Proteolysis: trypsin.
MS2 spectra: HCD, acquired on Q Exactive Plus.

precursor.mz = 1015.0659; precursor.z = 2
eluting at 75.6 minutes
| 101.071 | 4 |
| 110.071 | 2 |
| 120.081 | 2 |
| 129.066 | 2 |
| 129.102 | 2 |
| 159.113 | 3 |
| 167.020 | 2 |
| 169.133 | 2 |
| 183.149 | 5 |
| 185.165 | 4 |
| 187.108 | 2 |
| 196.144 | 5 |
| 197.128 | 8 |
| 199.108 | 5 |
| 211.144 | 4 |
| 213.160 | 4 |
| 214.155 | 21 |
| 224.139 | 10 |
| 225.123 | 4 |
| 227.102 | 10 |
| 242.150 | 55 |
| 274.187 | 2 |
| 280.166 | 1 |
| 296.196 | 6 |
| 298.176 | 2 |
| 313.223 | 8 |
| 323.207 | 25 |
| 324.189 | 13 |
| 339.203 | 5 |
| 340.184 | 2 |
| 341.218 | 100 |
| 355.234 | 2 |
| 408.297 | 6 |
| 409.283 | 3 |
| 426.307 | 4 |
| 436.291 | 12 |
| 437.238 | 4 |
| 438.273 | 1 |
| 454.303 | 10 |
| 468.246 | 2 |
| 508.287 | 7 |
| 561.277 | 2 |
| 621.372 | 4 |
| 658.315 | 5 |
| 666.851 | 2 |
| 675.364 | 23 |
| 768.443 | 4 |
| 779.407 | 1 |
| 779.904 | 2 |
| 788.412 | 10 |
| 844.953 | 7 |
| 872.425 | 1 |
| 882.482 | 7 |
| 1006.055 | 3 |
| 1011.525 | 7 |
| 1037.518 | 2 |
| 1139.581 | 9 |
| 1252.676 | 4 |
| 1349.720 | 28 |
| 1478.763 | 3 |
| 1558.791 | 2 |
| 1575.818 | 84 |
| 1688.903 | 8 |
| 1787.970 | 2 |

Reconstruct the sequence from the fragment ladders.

The precursor appears at m/z 1015.0659 with charge 2+; its neutral mass is 2028.117 Da.

Take water plus a proton (19.018) as the start and read the y series from the C-terminus:
y2 274.187: +255.169 = a gap (could be R + V, in either order)
y4 508.287: +234.100 = a gap (could be A + Y, or F + S, or H + P, in either order)
y5 621.372: +113.085 = L/I
y6 768.443: +147.071 = F
y7 882.482: +114.039 = N
y8 1011.525: +129.043 = E
y9 1139.581: +128.056 = Q
y10 1252.676: +113.095 = L/I
y11 1349.720: +97.044 = P
y12 1478.763: +129.043 = E
y13 1575.818: +97.055 = P
y14 1688.903: +113.085 = L/I
y15 1787.970: +99.067 = V
Step from the final y ion to the whole peptide (MH+): 241.15 = a gap (could be L/I + Q, in either order)

b series, read from the N-terminus, beginning at a proton (1.007):
b2 242.150: +241.143 = a gap (could be L/I + Q, in either order)
b3 341.218: +99.068 = V
b4 454.303: +113.085 = L/I

These singly charged ions give only part of the sequence: [241.143 Da]VLPEPLQENFL[234.100 Da][255.169 Da]. Any L could be I.

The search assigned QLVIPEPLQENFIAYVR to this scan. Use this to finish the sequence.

241.143 = QL (calculated 241.143)
234.100 = AY (calculated 234.100)
255.169 = VR (calculated 255.170)
The whole peptide comes to 2028.104 Da, against 2028.117 measured.

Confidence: very high
Peak annotations:
101.071,a1
120.081,imm(F)
183.149,int. IP-CO
185.165,int. LV-CO
199.108,int. PE-CO
211.144,int. IP
213.160,int. LV
214.155,a2
224.139,b2-H2O
225.123,b2-NH3
227.102,int. PE
242.150,b2
274.187,y2
313.223,a3
323.207,b3-H2O
324.189,b3-NH3
339.203,int. PLQ
340.184,int. IPE
341.218,b3
426.307,a4
436.291,b4-H2O
437.238,int. IPEP
454.303,b4
468.246,int. EPLQ
508.287,y4
621.372,y5
666.851,y11-NH3++
675.364,y11++
768.443,y6
779.407,y13-H2O++
779.904,y13-NH3++
788.412,y13++
844.953,y14++
882.482,y7
1006.055,precursor-H2O++
1011.525,y8
1139.581,y9
1252.676,y10
1349.720,y11
1478.763,y12
1558.791,y13-NH3
1575.818,y13
1688.903,y14
1787.970,y15